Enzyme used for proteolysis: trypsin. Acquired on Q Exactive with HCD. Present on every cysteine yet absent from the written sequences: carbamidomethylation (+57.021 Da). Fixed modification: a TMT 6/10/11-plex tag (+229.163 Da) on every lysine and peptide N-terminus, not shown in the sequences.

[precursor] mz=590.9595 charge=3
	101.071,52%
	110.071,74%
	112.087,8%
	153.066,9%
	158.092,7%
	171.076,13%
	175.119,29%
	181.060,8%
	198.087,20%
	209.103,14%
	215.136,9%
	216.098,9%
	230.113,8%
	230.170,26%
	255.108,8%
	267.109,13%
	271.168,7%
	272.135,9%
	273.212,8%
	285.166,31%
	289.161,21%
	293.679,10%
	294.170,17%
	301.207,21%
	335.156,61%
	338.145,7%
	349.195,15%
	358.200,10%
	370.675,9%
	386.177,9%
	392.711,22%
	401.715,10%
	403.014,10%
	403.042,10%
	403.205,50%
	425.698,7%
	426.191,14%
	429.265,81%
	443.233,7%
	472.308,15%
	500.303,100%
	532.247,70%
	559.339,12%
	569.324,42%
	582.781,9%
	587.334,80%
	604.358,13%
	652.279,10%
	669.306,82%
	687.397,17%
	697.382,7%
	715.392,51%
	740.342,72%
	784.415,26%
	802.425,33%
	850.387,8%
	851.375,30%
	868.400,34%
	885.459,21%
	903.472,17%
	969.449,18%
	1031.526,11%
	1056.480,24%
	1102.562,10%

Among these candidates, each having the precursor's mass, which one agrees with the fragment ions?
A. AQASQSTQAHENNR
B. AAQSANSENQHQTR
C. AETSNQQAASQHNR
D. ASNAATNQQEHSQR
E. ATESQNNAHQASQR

Option A. Matched b and y ions stand at 20 for A, 4 for B, 3 for C, 2 for D and 2 for E.

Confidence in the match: 99%
Marked peaks:
- y1, 175.119
- y2, 289.161
- y3, 403.205
- y4, 532.247
- y5, 669.306
- y5++, 335.156
- y6, 740.342
- y6++, 370.675
- y7, 868.400
- y8, 969.449
- y9, 1056.480
- b1, 301.207
- b2, 429.265
- b3, 500.303
- b4, 587.334
- b5, 715.392
- b6, 802.425
- b7, 903.472
- b8, 1031.526
- b9, 1102.562
- y1-NH3, 158.092
- y2-NH3, 272.135
- y3-NH3, 386.177
- y5-NH3, 652.279
- y7-H2O, 850.387
- y7-NH3, 851.375
- y7-H2O++, 425.698
- y7-NH3++, 426.191
- b4-H2O, 569.324
- b5-H2O, 697.382
- b6-H2O, 784.415
- b7-H2O, 885.459
- a1, 273.212
- a3, 472.308
- a4, 559.339
- a5, 687.397
- int(SQ-H2O), 198.087
- int(AH), 209.103
- int(SQ), 216.098
- int(TQ), 230.113
- int(HE), 267.109
- int(AHE), 338.145
- imm(Q), 101.071
- imm(H), 110.071
- imm(R-NH3), 112.087
- tag ion, 230.170